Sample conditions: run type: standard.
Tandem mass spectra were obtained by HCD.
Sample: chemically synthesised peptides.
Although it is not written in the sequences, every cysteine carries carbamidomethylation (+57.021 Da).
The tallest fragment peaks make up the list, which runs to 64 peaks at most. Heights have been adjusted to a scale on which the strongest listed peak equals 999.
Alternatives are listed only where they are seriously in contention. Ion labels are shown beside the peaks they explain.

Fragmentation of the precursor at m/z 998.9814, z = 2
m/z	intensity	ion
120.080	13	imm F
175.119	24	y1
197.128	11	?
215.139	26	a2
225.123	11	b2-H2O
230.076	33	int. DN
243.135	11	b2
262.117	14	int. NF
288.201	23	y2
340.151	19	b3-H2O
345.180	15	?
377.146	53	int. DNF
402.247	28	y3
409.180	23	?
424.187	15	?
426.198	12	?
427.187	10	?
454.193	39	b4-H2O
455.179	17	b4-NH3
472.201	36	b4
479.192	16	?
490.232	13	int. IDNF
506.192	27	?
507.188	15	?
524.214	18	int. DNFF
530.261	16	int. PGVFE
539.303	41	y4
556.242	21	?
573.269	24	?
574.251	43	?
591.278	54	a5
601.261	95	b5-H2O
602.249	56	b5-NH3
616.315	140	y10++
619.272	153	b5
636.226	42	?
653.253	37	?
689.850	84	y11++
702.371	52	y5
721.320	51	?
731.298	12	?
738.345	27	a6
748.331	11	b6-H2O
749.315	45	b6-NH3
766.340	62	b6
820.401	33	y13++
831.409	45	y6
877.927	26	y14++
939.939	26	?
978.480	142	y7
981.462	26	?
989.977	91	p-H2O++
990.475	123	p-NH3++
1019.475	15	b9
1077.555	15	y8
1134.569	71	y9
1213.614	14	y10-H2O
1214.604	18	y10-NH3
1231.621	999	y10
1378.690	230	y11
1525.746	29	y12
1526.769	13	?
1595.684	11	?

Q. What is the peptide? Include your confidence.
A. EIDNFFPGVFEYHNIR - near certain, 99%

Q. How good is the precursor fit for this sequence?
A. Calculated m/z: 998.9812; error: +0.2 ppm.

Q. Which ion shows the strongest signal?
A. m/z 1231.621 corresponds to y10, i.e. the last 10 residues (PGVFEYHNIR), charge 1+.

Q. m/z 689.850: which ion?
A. At m/z 689.850 the ion is y11++, which denotes the last 11 residues (FPGVFEYHNIR), charge 2+.

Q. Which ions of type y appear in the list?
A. y1, y2, y3, y4, y5, y6, y7, y8, y9, y10, y11, y12, y13 and y14.